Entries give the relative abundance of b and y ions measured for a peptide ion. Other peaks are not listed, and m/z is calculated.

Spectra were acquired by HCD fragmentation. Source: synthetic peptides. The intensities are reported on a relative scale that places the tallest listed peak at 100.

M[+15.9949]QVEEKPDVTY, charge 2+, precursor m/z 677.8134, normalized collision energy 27
(182.08 71) <y1>
(276.10 100) <b2>
(283.13 97) <y2>
(375.17 76) <b3>
(487.22 15) <b8++>
(504.21 18) <b4>
(536.75 15) <b9++>
(587.28 32) <b10++>
(594.28 46) <y5>
(633.25 19) <b5>
(722.37 25) <y6>
(761.35 10) <b6>
(851.41 26) <y7>
(973.43 14) <b8>
(980.46 92) <y8>
(1072.50 38) <b9>
(1079.53 76) <y9>
(1173.55 15) <b10>
(1207.58 7) <y10>

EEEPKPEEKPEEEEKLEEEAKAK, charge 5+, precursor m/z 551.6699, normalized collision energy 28
(147.11 10) <y1>
(209.14 36) <y4++>
(218.15 9) <y2>
(259.09 12) <b2>
(273.67 3) <y5++>
(306.50 2) <y8+++>
(338.19 3) <y6++>
(346.24 5) <y3>
(349.20 3) <y9+++>
(388.14 2) <b3>
(392.22 16) <y10+++>
(402.71 4) <y7++>
(417.28 13) <y4>
(435.23 6) <y11+++>
(459.25 13) <y8++>
(521.26 2) <y13+++>
(546.32 5) <y5>
(553.61 93) <y14+++>
(587.82 7) <y10++>
(596.31 6) <y15+++>
(597.29 4) <b10++>
(613.28 4) <b5>
(639.32 8) <y16+++>
(652.34 4) <y11++>
(661.81 2) <b11++>
(675.37 9) <y6>
(682.34 3) <y17+++>
(714.69 100) <y18+++>
(716.86 6) <y12++>
(757.38 3) <y19+++>
(781.38 4) <y13++>
(804.41 7) <y7>
(829.91 11) <y14++>
(917.49 3) <y8>

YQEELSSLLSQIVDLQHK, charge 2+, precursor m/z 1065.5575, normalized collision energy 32
(147.11 3) <y1>
(284.17 37) <y2>
(292.13 65) <b2>
(412.23 12) <y3>
(421.17 32) <b3>
(525.31 43) <y4>
(550.21 40) <b4>
(640.34 46) <y5>
(663.30 22) <b5>
(739.41 40) <y6>
(750.33 8) <b6>
(837.36 7) <b7>
(852.49 23) <y7>
(920.00 6) <y16++>
(950.45 9) <b8>
(980.55 16) <y8>
(1063.53 7) <b9>
(1067.58 100) <y9>
(1180.67 84) <y10>
(1293.75 27) <y11>
(1380.78 51) <y12>
(1467.82 75) <y13>
(1580.90 26) <y14>
(1709.94 15) <y15>
(1838.99 9) <y16>

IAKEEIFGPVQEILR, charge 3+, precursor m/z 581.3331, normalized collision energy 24
(175.12 10) <y1>
(185.13 8) <b2>
(286.16 1) <b5++>
(288.20 11) <y2>
(313.22 2) <b3>
(329.70 8) <y5++>
(342.70 3) <b6++>
(379.23 1) <y6++>
(401.29 15) <y3>
(416.23 5) <b7++>
(427.76 100) <y7++>
(442.27 2) <b4>
(444.74 9) <b8++>
(456.27 67) <y8++>
(493.27 13) <b9++>
(529.80 33) <y9++>
(530.33 34) <y4>
(542.81 7) <b10++>
(571.31 13) <b5>
(586.35 2) <y10++>
(606.83 4) <b11++>
(650.87 1) <y11++>
(658.39 92) <y5>
(671.36 5) <b12++>
(684.39 38) <b6>
(715.39 1) <y12++>
(727.90 1) <b13++>
(757.46 20) <y6>
(779.44 16) <y13++>
(814.95 19) <y14++>
(831.46 29) <b7>
(854.51 35) <y7>
(888.48 46) <b8>
(911.53 39) <y8>
(1058.60 6) <y9>
(1084.60 7) <b10>
(1212.66 1) <b11>
(1341.70 1) <b12>
(1454.79 1) <b13>

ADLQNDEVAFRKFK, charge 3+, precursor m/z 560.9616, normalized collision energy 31
(147.11 5) <y1>
(187.07 22) <b2>
(294.18 7) <y2>
(300.16 9) <b3>
(363.23 1) <y5++>
(398.75 4) <y6++>
(422.28 2) <y3>
(428.21 2) <b4>
(448.28 5) <y7++>
(512.80 12) <y8++>
(542.26 1) <b5>
(570.31 18) <y9++>
(578.38 3) <y4>
(627.34 100) <y10++>
(657.28 1) <b6>
(691.36 68) <y11++>
(725.45 5) <y5>
(747.91 49) <y12++>
(767.89 2) <b13++>
(796.48 12) <y6>
(805.42 23) <y13++>
(895.55 6) <y7>
(1024.59 4) <y8>
(1139.62 3) <y9>
(1253.66 4) <y10>

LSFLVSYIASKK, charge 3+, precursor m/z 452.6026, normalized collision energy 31
(147.11 6) <y1>
(201.12 20) <b2>
(217.14 3) <y4++>
(273.68 3) <y5++>
(275.21 11) <y2>
(348.19 40) <b3>
(355.22 3) <y6++>
(362.24 23) <y3>
(398.73 7) <y7++>
(433.28 65) <y4>
(448.27 12) <y8++>
(461.28 5) <b4>
(504.81 11) <y9++>
(546.36 36) <y5>
(560.34 1) <b5>
(578.34 8) <y10++>
(621.86 10) <y11++>
(647.38 1) <b6>
(709.42 27) <y6>
(796.46 100) <y7>
(895.52 76) <y8>
(1008.61 25) <y9>

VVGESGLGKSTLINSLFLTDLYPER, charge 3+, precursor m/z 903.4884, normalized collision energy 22
(175.12 10) <y1>
(385.21 9) <b4>
(401.21 100) <y3>
(564.28 58) <y4>
(577.30 11) <y9++>
(677.36 24) <y11++>
(677.36 24) <y5>
(678.38 16) <b14++>
(721.90 38) <b15++>
(734.38 11) <y12++>
(778.44 29) <b16++>
(792.39 46) <y6>
(827.46 21) <b9>
(851.97 44) <b17++>
(893.44 90) <y7>
(908.51 24) <b18++>
(959.04 14) <b19++>
(1006.52 57) <y8>
(1016.55 50) <b20++>
(1073.09 26) <b21++>
(1128.63 12) <b12>
(1153.59 59) <y9>
(1154.63 41) <b22++>
(1241.71 15) <b13>

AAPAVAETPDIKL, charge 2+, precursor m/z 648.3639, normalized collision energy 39
(132.10 2) <y1>
(143.08 14) <b2>
(240.13 53) <b3>
(260.20 100) <y2>
(311.17 30) <b4>
(373.28 43) <y3>
(410.24 9) <b5>
(481.28 2) <b6>
(488.31 5) <y4>
(577.33 2) <y11++>
(585.36 58) <y5>
(686.41 18) <y6>
(711.37 1) <b8>
(815.45 8) <y7>
(886.49 27) <y8>
(985.56 17) <y9>
(1056.59 12) <y10>
(1153.65 2) <y11>

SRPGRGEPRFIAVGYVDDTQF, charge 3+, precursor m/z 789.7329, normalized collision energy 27
(166.09 22) <y1>
(244.14 13) <b2>
(277.66 6) <b5++>
(294.14 22) <y2>
(370.69 100) <b7++>
(395.19 11) <y3>
(497.27 7) <b9++>
(510.22 3) <y4>
(554.32 8) <b5>
(627.35 4) <b11++>
(662.87 9) <b12++>
(712.40 15) <b13++>
(740.91 6) <b14++>
(822.44 14) <b15++>
(871.98 17) <b16++>
(929.49 33) <b17++>
(987.00 28) <b18++>
(1037.53 9) <b19++>
(1062.53 22) <y19++>
(1101.56 12) <b20++>
(1627.81 10) <y14>

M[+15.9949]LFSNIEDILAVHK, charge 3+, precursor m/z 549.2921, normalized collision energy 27
(147.11 8) <y1>
(261.13 34) <b2>
(284.17 26) <y2>
(340.73 9) <y6++>
(383.24 15) <y3>
(398.24 9) <y7++>
(408.20 21) <b3>
(454.28 47) <y4>
(462.76 11) <y8++>
(495.23 3) <b4>
(519.30 8) <y9++>
(567.36 66) <y5>
(576.32 15) <y10++>
(609.27 29) <b5>
(619.84 51) <y11++>
(680.45 19) <y6>
(693.37 100) <y12++>
(722.35 30) <b6>
(749.92 13) <y13++>
(795.47 64) <y7>
(851.40 3) <b7>
(924.51 42) <y8>
(966.42 22) <b8>
(1037.60 6) <y9>
(1079.51 3) <b9>
(1151.64 3) <y10>
(1238.67 2) <y11>
(1362.70 1) <b12>

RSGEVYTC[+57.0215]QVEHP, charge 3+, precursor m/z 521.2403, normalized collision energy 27
(116.07 53) <y1>
(253.13 13) <y2>
(346.67 8) <b6++>
(382.17 12) <y3>
(385.17 15) <y6++>
(397.20 17) <b7++>
(430.20 21) <b4>
(477.21 8) <b8++>
(481.24 15) <y4>
(529.27 100) <b5>
(609.30 27) <y5>
(692.34 63) <b6>
(769.33 49) <y6>
(793.38 19) <b7>

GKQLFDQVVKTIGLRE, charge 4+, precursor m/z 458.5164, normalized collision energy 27
(148.06 1) <y1>
(186.12 17) <b2>
(209.13 1) <y3++>
(237.64 4) <y4++>
(287.67 5) <b5++>
(294.18 2) <y5++>
(304.16 6) <y2>
(305.86 1) <y8+++>
(314.18 10) <b3>
(338.88 4) <y9+++>
(344.70 1) <y6++>
(345.18 11) <b6++>
(381.57 3) <y10+++>
(408.75 34) <y7++>
(409.21 3) <b7++>
(417.25 10) <y3>
(419.91 3) <y11+++>
(427.27 46) <b4>
(458.28 100) <y8++>
(468.93 8) <y12+++>
(474.27 81) <y4>
(506.63 1) <y13+++>
(507.82 88) <y9++>
(571.85 48) <y10++>
(574.33 17) <b5>
(587.35 18) <y5>
(592.01 1) <y15+++>
(622.85 14) <b11++>
(629.36 76) <y11++>
(688.40 46) <y6>
(702.90 7) <y12++>
(707.91 1) <b13++>
(816.49 13) <y7>
(817.42 9) <b7>
(915.56 5) <y8>
(1014.63 1) <y9>
(1015.56 2) <b9>

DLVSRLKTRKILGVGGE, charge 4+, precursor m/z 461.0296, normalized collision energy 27
(148.06 47) <y1>
(205.08 16) <y2>
(229.12 19) <b2>
(262.10 4) <y3>
(328.19 2) <b3>
(457.28 3) <b8++>
(494.32 4) <b13+++>
(505.31 7) <y14+++>
(527.34 39) <b14+++>
(538.33 69) <y15+++>
(546.35 43) <b15+++>
(565.35 100) <b16+++>
(576.03 3) <y16+++>
(655.92 4) <b11++>
(740.97 6) <b13++>

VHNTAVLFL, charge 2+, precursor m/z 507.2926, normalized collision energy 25
(132.10 19) <y1>
(237.13 2) <b2>
(262.13 1) <b5++>
(279.17 65) <y2>
(311.67 2) <b6++>
(351.18 1) <b3>
(368.21 12) <b7++>
(392.25 4) <y3>
(441.75 9) <b8++>
(452.23 2) <b4>
(491.32 1) <y4>
(523.26 13) <b5>
(622.33 53) <b6>
(735.41 100) <b7>
(882.48 22) <b8>